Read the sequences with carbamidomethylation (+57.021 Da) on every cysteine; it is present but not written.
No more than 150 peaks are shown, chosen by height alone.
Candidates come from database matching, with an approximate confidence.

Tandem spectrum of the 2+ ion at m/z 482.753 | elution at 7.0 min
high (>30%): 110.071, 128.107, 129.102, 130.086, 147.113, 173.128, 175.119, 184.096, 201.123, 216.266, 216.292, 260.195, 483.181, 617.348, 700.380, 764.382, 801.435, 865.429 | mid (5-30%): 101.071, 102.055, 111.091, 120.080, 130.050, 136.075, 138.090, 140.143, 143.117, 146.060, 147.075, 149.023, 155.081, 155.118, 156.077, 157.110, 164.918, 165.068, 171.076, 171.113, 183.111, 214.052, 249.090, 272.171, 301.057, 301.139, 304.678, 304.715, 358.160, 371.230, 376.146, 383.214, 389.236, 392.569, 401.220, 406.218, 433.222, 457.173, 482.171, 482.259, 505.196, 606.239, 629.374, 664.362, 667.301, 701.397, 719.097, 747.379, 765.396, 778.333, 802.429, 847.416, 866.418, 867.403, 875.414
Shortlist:
* VTM(+15.99)K(+100.02)ELK, 0.99
Chemical formula: C41H73N9O15S; Calculated monoisotopic mass: 963.4947 Da; Cleavages seen: 6 of 6; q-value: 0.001
Ion assignments:
102.055  imm E
129.102  y1-H2O
130.086  y1-NH3
147.113  y1
173.128  a2
183.111  b2-H2O
201.123  b2
260.195  y2
371.230  y3-H2O
389.236  y3
401.220  y6-CH4SO 2+
433.222  y6 2+
505.196  int(M(+15.99)K(+100.02)E)
606.239  int(TM(+15.99)K(+100.02)E)
617.348  y4
700.380  y5-CH4SO
764.382  y5
801.435  y6-CH4SO
847.416  y6-H2O
865.429  y6

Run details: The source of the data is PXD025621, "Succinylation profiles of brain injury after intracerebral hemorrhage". The material is from Mus musculus. Brain tissue lysed in urea buffer with nicotinamide and trichostatin A, trypsin-digested, succinyllysine peptides enriched with antibody beads, C18 ZipTip desalting; EASY-nLC 1200 reverse-phase gradient, Q Exactive HF(-X) data-dependent HCD, label-free quantification. The sample: strain: C57BL/6; material: brain tissue; treatment: sham (saline injection); time: 3 days after surgery; extract: succinyllysine-enriched peptides. Enzyme: trypsin. Run on Q Exactive HF, fragmented with HCD.